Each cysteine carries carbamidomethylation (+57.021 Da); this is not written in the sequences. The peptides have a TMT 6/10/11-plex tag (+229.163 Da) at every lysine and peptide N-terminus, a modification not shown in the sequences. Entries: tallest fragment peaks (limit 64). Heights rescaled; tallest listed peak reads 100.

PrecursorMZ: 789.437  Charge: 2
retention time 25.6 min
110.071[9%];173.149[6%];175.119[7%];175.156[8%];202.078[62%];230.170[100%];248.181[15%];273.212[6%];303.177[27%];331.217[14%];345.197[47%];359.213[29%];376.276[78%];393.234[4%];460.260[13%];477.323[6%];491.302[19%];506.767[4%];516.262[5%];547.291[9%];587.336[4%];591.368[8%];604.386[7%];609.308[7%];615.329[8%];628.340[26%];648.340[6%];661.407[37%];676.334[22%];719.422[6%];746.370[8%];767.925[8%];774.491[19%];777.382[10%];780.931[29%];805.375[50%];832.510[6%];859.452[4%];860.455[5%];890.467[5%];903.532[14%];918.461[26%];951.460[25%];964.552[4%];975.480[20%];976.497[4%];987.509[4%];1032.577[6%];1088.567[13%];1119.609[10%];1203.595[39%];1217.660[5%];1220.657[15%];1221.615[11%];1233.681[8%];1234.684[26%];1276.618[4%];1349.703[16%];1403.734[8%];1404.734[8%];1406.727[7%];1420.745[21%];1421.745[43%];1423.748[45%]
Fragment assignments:
m/z 230.170: whole tag
m/z 345.197: b1
m/z 376.276: y1
m/z 477.323: y2
m/z 516.262: b3
m/z 587.336: a4
m/z 591.368: y3
m/z 615.329: b4
m/z 719.422: y4
m/z 746.370: b5
m/z 780.931: prec-NH3^2
m/z 832.510: y5
m/z 859.452: b6
m/z 987.509: b7
m/z 1233.681: y9
Peptide call: N(+0.98)GNVMLQNTK
Probability correct: 99%
Elemental formula: C61[13C]8H118N16[15N]2O21S; Calculated mass: 1576.8649 Da; Cleavages seen: 8 of 9; Precursor neutral mass: 1576.859 Da

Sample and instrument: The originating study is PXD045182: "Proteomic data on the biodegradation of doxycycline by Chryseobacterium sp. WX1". The sample was taken from Chryseobacterium sp. P567. Sample details: strain: WX1; material: cells; time: 24 h; medium: doxycycline degradation medium. Proteins were subjected to digestion with trypsin. Instrument: Orbitrap Exploris 480; fragmentation: HCD.